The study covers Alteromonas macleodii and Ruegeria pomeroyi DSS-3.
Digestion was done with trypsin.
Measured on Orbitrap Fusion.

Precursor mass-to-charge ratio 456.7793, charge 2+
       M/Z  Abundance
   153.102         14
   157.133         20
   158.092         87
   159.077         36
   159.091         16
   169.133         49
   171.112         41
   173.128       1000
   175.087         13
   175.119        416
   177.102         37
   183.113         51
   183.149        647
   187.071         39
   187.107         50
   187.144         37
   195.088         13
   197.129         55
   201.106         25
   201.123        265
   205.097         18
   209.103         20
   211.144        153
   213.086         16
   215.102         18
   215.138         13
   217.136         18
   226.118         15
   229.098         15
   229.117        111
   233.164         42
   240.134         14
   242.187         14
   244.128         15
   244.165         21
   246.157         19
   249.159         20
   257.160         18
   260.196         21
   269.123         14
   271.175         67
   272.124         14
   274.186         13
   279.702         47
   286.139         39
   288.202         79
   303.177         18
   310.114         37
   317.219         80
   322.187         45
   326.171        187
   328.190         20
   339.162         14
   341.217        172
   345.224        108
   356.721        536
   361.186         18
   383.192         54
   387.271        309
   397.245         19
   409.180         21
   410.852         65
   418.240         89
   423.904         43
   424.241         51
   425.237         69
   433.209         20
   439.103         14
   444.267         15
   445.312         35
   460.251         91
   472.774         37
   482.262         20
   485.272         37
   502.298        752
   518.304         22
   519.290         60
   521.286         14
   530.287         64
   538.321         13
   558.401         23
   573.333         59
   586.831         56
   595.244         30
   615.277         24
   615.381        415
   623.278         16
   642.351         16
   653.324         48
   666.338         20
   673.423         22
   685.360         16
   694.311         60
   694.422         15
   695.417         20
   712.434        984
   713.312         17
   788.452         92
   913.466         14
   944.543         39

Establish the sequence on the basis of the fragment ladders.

The precursor is at m/z 456.7793, its charge is 2+, and its neutral mass is 911.544 Da.

Reading from the C-terminal end, the y series starts at water plus a proton (19.018):
y1 175.119: +156.101 = R
y2 288.202: +113.083 = L/I
y3 387.271: +99.069 = V
y4 502.298: +115.027 = D
y5 615.381: +113.083 = L/I
y6 712.434: +97.053 = P
From the final y ion to the full peptide (MH+): 200.12 = a gap that could be L/I + S, or T + V

These steps get as far as (200.12 Da)PLDVLR, leaving the gaps open. I and L are not distinguished.

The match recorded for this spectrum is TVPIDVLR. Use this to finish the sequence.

TV accounts for the 200.12 gap (calc. 200.116).
The peptide's calculated mass is 911.544 Da.

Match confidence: 99%
Interpreted peaks:
158.09,y1-17
169.13,internal-VP-28
173.13,a2
175.12,y1
183.11,b2-18
183.15,internal-PI-28
197.13,internal-VP
201.12,b2
211.14,internal-PI
229.12,internal-ID
271.18,y2-17
288.20,y2
326.17,internal-PID
356.72,y6^2+
387.27,y3
397.25,y7-18^2+
425.24,internal-VPID
485.27,y4-17
502.30,y4
538.32,internal-PIDVL
615.38,y5
694.42,y6-18
712.43,y6
Looks chimeric with: VDGHVDAVLDAVR, 3+, precursor 455.91. Ions: b2 215.10, b3 272.12, y2 274.19, y3 345.22, b4 409.18, y4 460.25, y5 573.33, b6 623.28, b7 694.31